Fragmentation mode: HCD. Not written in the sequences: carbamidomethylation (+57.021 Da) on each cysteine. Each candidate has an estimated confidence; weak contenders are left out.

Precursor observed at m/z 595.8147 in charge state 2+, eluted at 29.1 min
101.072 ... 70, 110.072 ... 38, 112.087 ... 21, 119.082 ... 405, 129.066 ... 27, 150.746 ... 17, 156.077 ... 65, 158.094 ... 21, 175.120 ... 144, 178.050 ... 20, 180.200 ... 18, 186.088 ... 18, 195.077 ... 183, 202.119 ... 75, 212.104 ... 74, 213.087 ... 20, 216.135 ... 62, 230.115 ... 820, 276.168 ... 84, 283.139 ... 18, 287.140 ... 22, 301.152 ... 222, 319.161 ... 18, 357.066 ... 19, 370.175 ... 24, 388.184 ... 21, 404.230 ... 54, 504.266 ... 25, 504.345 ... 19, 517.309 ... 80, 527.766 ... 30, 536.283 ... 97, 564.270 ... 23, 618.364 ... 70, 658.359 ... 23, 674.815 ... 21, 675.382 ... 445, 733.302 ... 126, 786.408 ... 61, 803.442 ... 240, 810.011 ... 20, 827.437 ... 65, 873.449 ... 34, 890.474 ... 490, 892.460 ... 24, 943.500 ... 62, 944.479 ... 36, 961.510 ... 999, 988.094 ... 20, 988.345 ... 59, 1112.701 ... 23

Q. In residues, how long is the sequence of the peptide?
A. A total of 11 residues.

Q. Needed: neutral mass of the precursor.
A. M = (m/z − 1.00728) × 2 = 1189.615 Da.

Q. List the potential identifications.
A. TQASQGTLQTR
ID confidence: confident

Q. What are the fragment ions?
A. y_1 175.120 | y_2 276.168 | y_3 404.230 | y_4 517.309 | y_5 618.364 | y_6 675.382 | y_7 803.442 | y_8 890.474 | y_9 961.510 | b_2 230.115 | b_3 301.152 | b_4 388.184 | y_1-NH3 158.094 | y_6-NH3 658.359 | y_7-NH3 786.408 | y_8-NH3 873.449 | y_9-H2O 943.500 | y_9-NH3 944.479 | y_10-H2O++ 536.283 | b_2-H2O 212.104 | b_2-NH3 213.087 | b_3-H2O 283.139 | b_4-H2O 370.175 | a_2 202.119 | internal QG 186.088 | Q immonium 101.072 | R-NH3 immonium 112.087

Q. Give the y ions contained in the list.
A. y1, y2, y3, y4, y5, y6, y7, y8 and y9.

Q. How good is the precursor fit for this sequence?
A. The calculated value is m/z 595.8098, and the resulting error is +8.2 ppm.

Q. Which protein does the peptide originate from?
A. DNA-dependent protein kinase catalytic subunit (PRKDC, P78527), residues 2609 to 2619.

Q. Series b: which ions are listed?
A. b2, b3 and b4.